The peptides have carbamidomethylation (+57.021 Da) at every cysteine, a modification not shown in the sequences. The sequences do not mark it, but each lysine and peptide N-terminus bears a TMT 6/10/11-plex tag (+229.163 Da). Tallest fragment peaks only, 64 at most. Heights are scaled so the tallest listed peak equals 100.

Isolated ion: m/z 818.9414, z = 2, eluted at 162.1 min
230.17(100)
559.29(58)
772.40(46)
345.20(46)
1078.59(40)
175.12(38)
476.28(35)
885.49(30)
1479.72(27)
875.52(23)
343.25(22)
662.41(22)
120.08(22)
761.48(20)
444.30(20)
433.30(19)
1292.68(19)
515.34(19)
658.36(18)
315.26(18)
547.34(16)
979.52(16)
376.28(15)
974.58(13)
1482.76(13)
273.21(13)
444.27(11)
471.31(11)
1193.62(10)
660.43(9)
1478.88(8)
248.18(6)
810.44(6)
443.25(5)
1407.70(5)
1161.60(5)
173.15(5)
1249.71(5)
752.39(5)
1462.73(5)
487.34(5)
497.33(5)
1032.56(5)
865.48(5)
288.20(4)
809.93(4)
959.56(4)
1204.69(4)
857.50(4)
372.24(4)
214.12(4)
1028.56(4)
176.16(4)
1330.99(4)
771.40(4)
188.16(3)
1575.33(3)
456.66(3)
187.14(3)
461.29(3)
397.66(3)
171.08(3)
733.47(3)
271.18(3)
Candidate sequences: {"DVDVNLFESTIR": 0.99}
PTMs: only the fixed ones
Elemental formula: C69[13C]4H118N17[15N]O24
Precursor error: +0.7 ppm
Share of listed intensity explained: 58%
Bonds covered: 10 of 11
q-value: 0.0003
Source protein: Endoplasmic reticulum mannosyl-oligosaccharide 1,2-alpha-mannosidase (MAN1B1, Q9UKM7)
Residues whose order the peaks leave open: S9-T10
Ions assigned:
120.08 → F immonium
175.12 → y1
214.12 → int. VN
230.17 → tag ion
271.18 → y2-NH3
288.20 → y2
345.20 → b1
444.27 → b2
476.28 → y4
559.29 → b3
658.36 → b4
752.39 → y6
772.40 → b5
809.93 → parent-H2O^2+
810.44 → parent-NH3^2+
857.50 → a6
865.48 → y7
885.49 → b6
979.52 → y8
1032.56 → b7
1078.59 → y9
1161.60 → b8
1193.62 → y10
1292.68 → y11
Further peaks fit a co-eluting peptide: LTAFVNTLNGK [z=2] - y1 376.28, y2 433.30, b2 444.30, b3 515.34, y3 547.34, y4 660.43, b4 662.41, b5 761.48, b6 875.52, y7 974.58

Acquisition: The biological material was derived from Homo sapiens. Sample details: material: lung tissue; clinical group: never-smoker lung adenocarcinoma without EGFR or ALK alteration; extract: tryptic peptides, high-pH reversed-phase fraction, global proteome; fraction: 8. Proteins were proteolysed with trypsin. Mass spectrometer Q Exactive, fragmentation HCD.